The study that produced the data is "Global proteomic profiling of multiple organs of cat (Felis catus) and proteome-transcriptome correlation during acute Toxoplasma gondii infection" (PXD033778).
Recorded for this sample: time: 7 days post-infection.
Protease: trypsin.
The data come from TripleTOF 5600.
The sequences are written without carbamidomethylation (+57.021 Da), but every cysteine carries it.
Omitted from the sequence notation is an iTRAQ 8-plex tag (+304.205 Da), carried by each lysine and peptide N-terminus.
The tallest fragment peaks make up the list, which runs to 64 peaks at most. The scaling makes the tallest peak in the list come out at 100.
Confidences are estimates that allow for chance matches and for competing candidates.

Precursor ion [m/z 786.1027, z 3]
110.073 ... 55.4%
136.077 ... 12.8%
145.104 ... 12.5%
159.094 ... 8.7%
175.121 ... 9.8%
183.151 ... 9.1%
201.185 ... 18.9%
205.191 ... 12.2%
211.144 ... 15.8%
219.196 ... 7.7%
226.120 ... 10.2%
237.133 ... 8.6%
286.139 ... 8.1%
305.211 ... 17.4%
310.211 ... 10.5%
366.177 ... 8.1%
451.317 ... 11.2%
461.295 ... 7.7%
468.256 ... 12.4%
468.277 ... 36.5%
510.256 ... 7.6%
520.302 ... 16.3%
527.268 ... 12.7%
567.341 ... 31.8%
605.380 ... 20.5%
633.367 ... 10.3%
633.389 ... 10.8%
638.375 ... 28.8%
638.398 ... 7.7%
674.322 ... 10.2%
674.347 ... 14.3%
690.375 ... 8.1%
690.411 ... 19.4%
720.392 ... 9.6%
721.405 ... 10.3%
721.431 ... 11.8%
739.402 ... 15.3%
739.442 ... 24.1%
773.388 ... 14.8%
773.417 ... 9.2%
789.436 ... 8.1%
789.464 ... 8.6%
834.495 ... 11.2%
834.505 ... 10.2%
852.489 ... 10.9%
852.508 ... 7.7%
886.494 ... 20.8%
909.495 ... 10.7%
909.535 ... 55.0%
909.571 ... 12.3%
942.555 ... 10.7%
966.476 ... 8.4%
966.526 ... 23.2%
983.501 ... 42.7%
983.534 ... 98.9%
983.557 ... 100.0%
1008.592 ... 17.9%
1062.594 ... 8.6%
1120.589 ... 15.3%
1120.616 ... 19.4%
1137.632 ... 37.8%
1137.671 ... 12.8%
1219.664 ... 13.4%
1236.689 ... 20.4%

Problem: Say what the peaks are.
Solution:
* 983.53 = y(8)
* 110.07 = imm. H
* 909.54 = b(6)
* 1137.63 = b(8)
* 468.28 = b(1)
* 567.34 = b(2)
* 638.38 = b(3)
* 739.44 = b(4)
* 966.53 = y(8)-17
* 886.49 = y(7)
* 1008.59 = b(7)
* 305.21 = cleaved tag
* 211.14 = int. PL
* 1120.59 = y(9)
* 674.35 = y(5)
* 1219.66 = y(10)
* 136.08 = imm. Y
* 527.27 = y(4)
* 721.43 = b(4)-18
* 310.21 = int. PLV
* 834.51 = b(5)-18
* 175.12 = y(1)
* 773.42 = y(6)
* 237.13 = int. VH
* 366.18 = int. EVH
* 286.14 = int. GVE
* 852.51 = b(5)

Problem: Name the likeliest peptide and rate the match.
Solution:
#1 YVATLGVEVHPLVFHTNR (0.99)

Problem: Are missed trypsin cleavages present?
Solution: There are none.

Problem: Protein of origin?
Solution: GTP-binding nuclear protein Ran (A0ABI7ZWK2), residues 405 to 422.

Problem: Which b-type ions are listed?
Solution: b1, b2, b3, b4, b5, b6, b7 and b8.